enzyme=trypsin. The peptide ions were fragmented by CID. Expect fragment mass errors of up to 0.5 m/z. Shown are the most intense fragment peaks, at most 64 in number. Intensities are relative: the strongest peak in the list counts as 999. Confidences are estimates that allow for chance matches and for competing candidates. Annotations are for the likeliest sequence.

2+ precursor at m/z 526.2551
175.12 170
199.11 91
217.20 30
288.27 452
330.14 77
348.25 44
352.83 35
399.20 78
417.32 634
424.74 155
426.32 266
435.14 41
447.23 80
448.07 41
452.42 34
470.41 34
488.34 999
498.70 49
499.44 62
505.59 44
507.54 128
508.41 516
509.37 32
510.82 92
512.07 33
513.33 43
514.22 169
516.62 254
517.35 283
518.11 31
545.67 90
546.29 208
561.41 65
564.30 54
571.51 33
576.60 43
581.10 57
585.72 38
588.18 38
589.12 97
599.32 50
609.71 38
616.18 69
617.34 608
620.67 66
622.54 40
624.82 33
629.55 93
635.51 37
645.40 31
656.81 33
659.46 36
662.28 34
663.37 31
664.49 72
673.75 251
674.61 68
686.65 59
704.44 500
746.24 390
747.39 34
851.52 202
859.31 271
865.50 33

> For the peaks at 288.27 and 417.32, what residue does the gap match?
A gap of 129.05 fits glutamate (E), residue mass 129.04.

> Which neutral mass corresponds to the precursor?
(m/z − 1.00728) × 2 = 1050.496 Da.

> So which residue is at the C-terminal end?
Arginine, symbol R.

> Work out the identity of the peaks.
175.12 (y1), 288.27 (y2), 330.14 (b3-H2O), 348.25 (b3), 417.32 (y3), 426.32 (y7^2), 470.41 (y4-H2O), 488.34 (y4), 517.35 (precursor-H2O^2), 546.29 (b5-H2O), 564.30 (b5), 599.32 (y5-H2O), 617.34 (y5), 704.44 (y6), 851.52 (y7)

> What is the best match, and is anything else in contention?
EAFSEAELR
Conf.: secure, 99%

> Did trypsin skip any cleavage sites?
It has none.

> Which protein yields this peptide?
Dolichyl-diphosphooligosaccharide--protein glycosyltransferase subunit 1 (A0A8W8LRU3), residues 202 to 210 (other genes whose proteins hold it: 2).

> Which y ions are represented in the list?
y1, y2, y3, y4, y5, y6 and y7.